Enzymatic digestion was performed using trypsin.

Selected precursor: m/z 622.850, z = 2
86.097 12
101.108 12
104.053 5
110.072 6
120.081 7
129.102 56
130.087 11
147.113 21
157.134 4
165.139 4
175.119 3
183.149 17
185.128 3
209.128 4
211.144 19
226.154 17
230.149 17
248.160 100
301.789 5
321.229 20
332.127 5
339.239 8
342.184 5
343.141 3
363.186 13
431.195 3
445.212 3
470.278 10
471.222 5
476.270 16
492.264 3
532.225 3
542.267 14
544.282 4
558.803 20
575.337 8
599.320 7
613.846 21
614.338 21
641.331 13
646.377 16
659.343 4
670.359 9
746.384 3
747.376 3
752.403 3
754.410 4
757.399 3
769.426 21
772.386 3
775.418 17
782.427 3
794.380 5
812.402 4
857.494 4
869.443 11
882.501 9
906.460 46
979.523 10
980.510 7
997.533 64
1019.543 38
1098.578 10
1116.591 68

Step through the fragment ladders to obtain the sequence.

The precursor has m/z 622.850 and charge 2+, which gives a neutral mass of 1243.685 Da.

y ladder (C-terminus first), start = water + proton (19.018):
y1 147.113: +128.095 = K
y2 248.160: +101.047 = T
y3 363.186: +115.026 = D
y4 476.270: +113.084 = L/I
y5 575.337: +99.067 = V
y6 646.377: +71.040 = A
y7 775.418: +129.041 = E
y8 906.460: +131.042 = M
y9 1019.543: +113.083 = L/I
y10 1116.591: +97.048 = P
The whole peptide (MH+) lies 128.10 above the last y ion, matching K

The b ladder begins at 1.007 (a proton) and is read from the N-terminus:
b2 226.154: +225.147 = possibly K + P (order not shown)
b3 339.239: +113.085 = L/I
b4 470.278: +131.039 = M
b5 599.320: +129.042 = E
b6 670.359: +71.039 = A
b7 769.426: +99.067 = V
b8 882.501: +113.075 = L/I
b9 997.533: +115.032 = D
b10 1098.578: +101.045 = T
Spacing between the final b ion and MH+ minus water: 128.10 = K

The matched peptide reads KPLMEAVLDTK and has a calculated mass of 1243.685 Da. The mass differences alone cannot distinguish L from I.

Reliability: 0.99
Peak identities: 86.097 [Imm-L/I], 101.108 [a1], 104.053 [Imm-M], 129.102 [y1-H2O], 130.087 [y1-NH3], 147.113 [y1], 183.149 [int. PL-CO], 209.128 [b2-NH3], 211.144 [int. PL], 226.154 [b2], 230.149 [y2-H2O], 248.160 [y2], 321.229 [b3-H2O], 332.127 [int. MEA], 339.239 [b3], 342.184 [int. PLM], 363.186 [y3], 431.195 [int. MEAV], 445.212 [y8-NH3++], 470.278 [b4], 471.222 [int. PLME], 476.270 [y4], 542.267 [int. PLMEA], 558.803 [y10++], 575.337 [y5], 599.320 [b5], 613.846 [parent-H2O++], 614.338 [parent-NH3++], 641.331 [int. PLMEAV], 646.377 [y6], 670.359 [b6], 752.403 [b7-NH3], 757.399 [y7-H2O], 769.426 [b7], 775.418 [y7], 882.501 [b8], 906.460 [y8], 979.523 [b9-H2O], 980.510 [b9-NH3], 997.533 [b9], 1019.543 [y9], 1098.578 [b10], 1116.591 [y10]